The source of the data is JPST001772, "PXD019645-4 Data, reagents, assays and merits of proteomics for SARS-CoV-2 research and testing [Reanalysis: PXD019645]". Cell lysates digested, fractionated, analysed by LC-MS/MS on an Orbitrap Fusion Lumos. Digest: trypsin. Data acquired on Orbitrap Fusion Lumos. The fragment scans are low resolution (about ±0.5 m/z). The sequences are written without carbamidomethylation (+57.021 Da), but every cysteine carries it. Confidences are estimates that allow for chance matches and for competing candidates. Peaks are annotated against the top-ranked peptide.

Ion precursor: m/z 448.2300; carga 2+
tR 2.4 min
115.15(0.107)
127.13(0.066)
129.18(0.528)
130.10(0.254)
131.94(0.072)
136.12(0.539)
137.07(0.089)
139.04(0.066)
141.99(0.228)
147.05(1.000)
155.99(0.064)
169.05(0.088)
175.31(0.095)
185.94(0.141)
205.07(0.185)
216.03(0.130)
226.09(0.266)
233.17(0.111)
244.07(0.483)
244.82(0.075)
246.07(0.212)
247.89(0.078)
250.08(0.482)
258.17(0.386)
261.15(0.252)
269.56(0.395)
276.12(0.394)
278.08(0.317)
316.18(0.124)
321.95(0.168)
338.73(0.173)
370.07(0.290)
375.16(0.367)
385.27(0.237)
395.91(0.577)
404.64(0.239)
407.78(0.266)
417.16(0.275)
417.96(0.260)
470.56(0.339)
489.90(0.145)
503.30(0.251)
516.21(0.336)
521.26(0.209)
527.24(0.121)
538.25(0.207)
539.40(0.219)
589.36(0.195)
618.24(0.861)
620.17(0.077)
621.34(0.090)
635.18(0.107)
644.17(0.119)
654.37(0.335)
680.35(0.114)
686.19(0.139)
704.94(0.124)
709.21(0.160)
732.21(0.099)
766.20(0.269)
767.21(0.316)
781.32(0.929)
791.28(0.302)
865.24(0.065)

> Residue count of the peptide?
Number of residues: 7.

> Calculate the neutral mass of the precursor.
Taking the proton mass 1.00728 off the m/z and then multiplying by 2 gives 894.445 Da.

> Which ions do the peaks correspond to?
| m/z | ion |
|---|---|
| 147.05 | y(1) |
| 276.12 | y(2) |
| 375.16 | y(3) |
| 503.30 | y(4) |
| 618.24 | y(5) |
| 781.32 | y(6) |
| 278.08 | b(2) |
| 521.26 | b(4) |
| 620.17 | b(5) |
| 732.21 | b(6)-NH3 |
| 250.08 | a(2) |
| 261.15 | b(4)(2+) or b(2)-NH3 |
| 136.12 | Y immonium |

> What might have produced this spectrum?
NYDKVEK
Reliability: 99%

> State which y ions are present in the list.
y1, y2, y3, y4, y5 and y6.